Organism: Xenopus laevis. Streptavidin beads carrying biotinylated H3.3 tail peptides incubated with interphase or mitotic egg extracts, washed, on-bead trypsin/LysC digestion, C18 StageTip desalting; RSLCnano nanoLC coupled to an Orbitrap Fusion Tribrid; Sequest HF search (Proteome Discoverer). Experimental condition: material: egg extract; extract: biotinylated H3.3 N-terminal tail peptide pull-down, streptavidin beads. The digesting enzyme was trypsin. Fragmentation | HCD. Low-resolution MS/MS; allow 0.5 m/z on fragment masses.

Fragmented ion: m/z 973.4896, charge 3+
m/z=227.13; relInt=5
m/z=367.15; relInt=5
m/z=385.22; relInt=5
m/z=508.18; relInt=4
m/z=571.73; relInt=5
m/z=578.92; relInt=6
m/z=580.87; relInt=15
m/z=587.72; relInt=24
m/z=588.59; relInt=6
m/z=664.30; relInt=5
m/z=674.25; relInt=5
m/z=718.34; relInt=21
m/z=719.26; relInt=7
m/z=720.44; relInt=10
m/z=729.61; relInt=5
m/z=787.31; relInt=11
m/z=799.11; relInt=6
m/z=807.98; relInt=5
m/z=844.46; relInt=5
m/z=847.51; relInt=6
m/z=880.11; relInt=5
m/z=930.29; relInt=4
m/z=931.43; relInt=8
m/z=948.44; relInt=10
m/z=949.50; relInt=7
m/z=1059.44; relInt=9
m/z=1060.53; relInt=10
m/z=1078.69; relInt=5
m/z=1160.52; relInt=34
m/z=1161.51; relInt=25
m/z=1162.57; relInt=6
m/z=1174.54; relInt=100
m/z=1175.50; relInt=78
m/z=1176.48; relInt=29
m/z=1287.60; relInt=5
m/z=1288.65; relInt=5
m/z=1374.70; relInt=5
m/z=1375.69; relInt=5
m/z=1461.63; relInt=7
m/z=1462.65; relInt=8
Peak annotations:
508.18: y4
718.34: y6 +PL
847.51: y7 +E
948.44: y8 +T
1174.54: y10 +PE
587.72: y10 2+
1287.60: y11 +L
1374.70: y12 +S
1461.63: y13 +S
880.11: y16 2+ +PSL
674.25: b6
787.31: b7 +L
844.46: b8 +G
931.43: b9 +S
1059.44: b10 +Q
1160.52: b11 +T
580.87: b11 2+
729.61: b14 2+ +PSL
1060.53: y9-NH3
720.44: b14-H2O 2+
719.26: y6 M+1
949.50: y8 M+1
1161.51: b11 M+1
1175.50: y10 M+1
1375.69: y12 M+1
Possible identities:
1) RNSQTSLGSQTPSLSSLPETEPLTTMR (confidence 0.99)
Molecular formula: C120H204N36O46S; Precursor mass error: +0.6 ppm; Intensity explained: 80%; Bond coverage: 14 of 26; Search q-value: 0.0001; Source protein: acetyl-CoA carboxylase (LOC108715603, A0A1L8HZX3); Residues: 152-178; Taxon: Xenopus laevis; Observed mass: 2917.447 Da; Residues whose order the peaks leave open: R1-S6, P12-L14, P18-E19, P22-L23, T24-R27